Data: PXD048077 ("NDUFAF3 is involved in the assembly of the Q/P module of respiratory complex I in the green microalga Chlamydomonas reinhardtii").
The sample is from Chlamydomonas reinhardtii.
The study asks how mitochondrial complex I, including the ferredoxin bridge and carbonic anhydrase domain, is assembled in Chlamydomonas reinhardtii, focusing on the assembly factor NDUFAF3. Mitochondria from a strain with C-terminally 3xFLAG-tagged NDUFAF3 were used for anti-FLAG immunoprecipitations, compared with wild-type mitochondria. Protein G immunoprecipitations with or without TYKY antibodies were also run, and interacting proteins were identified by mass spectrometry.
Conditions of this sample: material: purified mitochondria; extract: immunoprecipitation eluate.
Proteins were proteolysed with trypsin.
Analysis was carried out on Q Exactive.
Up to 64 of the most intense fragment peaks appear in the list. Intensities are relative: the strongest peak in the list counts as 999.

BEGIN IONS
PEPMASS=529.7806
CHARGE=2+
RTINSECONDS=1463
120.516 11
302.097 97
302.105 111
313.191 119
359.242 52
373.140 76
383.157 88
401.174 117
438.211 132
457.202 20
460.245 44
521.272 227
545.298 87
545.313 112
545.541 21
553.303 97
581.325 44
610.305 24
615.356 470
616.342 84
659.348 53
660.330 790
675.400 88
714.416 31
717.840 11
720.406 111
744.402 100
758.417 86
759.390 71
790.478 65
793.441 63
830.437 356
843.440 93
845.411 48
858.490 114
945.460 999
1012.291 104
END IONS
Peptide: IDAVDAN[Deamidated]AIR
Conf.: confident
Next best: none
Modified residues: deamidation on N7 | Formula: C44H75N13O17 | Error: +5.9 ppm | Share of listed intensity explained: 51% | Backbone bonds with an ion: 6 of 9 | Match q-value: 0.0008 | Source protein: mitochondrial processing peptidase (CHLRE_12g523850v5, A8J5P7) | Residues: 448-457 | Taxon: Chlamydomonas reinhardtii
Interpreted peaks:
  945.460 y9
  660.330 y6
  830.437 y8
  521.272 p-NH3²⁺
  302.097 internal-DAN[Deamidated]
  545.298 y5
  759.390 y7
  359.242 y3